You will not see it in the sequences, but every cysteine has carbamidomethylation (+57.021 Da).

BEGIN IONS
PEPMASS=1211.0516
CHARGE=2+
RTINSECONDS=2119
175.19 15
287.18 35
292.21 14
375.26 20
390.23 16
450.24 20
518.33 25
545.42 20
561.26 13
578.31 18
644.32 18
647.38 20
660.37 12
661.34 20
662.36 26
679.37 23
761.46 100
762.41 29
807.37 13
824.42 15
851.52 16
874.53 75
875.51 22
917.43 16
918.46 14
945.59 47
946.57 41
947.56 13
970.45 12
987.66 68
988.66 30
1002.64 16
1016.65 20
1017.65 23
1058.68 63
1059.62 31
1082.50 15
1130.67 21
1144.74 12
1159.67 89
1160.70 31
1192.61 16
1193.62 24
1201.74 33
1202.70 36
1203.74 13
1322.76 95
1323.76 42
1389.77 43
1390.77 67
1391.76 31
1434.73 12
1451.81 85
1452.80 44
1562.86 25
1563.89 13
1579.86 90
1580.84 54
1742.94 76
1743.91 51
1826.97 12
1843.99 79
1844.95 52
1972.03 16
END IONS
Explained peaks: y1+ +R (175.19); y3+ +SQ (390.23); y4+ +Q (518.33); y5+ +E (647.38); y6+ +N (761.46); y7+ +I (874.53); y8+ +L (987.66); y9+ +A (1058.68); y10+ +T (1159.67); y11+ +Y (1322.76); y12+ +E (1451.81); y13+ +Q (1579.86); y14+ +Y (1742.94); y15+ +T (1843.99); y16+ +Q (1972.03); b3+ +NGD (287.18); b4+ +Y (450.24); b5+ +Q (578.31); b6+ +T (679.37); b8+ +YQ (970.45); y13-NH3+ (1562.86); y15-NH3+ (1826.97); b5-NH3+ (561.26); b6-H2O+ (661.34); b6-NH3+ (662.36); b7-H2O+ (824.42); b9-NH3+ (1082.50); b12+ or y12-NH3+ (1434.73); precursor-H2O++ (1201.74); y6+ isotope (762.41); y7+ isotope (875.51); y8+ isotope (988.66); y9+ isotope (1059.62); y10+ isotope (1160.70); y11+ isotope (1323.76); y12+ isotope (1452.80); y13-NH3+ isotope (1563.89); y13+ isotope (1580.84); y14+ isotope (1743.91); y15+ isotope (1844.95)
Rank 1: NGDYQTYQEYTALINEQSQR [0.99]
Mods: none
Theoretical neutral mass: 2420.0880 Da
Mass error: +0.2 ppm
Intensity explained: 74%
Bond coverage: 16 of 19
Precursor neutral mass: 2420.089 Da
Residues whose order the peaks leave open: N1-D3, S18-Q19

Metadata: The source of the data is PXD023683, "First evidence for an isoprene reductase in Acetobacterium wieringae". Conditions of this sample: organism: enrichment culture (Acetobacterium wieringae and Comamonas sp.); material: cells; medium: H2/bicarbonate minimal medium; treatment: isoprene; time: 10 days. Protein digestion was performed with trypsin. Which instrument and fragmentation? Orbitrap Fusion Lumos and HCD. Low-resolution MS/MS; allow 0.5 m/z on fragment masses.